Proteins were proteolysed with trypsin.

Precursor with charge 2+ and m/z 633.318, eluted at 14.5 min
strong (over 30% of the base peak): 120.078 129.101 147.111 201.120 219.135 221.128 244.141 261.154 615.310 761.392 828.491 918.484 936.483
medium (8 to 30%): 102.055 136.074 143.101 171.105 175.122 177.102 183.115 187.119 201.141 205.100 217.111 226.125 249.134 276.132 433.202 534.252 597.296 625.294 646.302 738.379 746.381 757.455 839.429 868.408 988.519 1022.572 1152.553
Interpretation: ISEPTIGYGSNK
Match confidence: probable, 90%
Could also be: none
Calculated monoisotopic mass: 1264.6299 Da
Bonds covered: 8 of 11
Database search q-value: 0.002
Stretches of unproven order: G7-S10
Peak identities: 147.111 is y1, 261.154 is y2, 625.294 is y6, 738.379 is y7, 839.429 is y8, 936.483 is y9, 1152.553 is y11, 201.120 is b2, 129.101 is y1-H2O, 918.484 is y9-H2O, 183.115 is b2-H2O, 102.055 is imm. E, 136.074 is imm. Y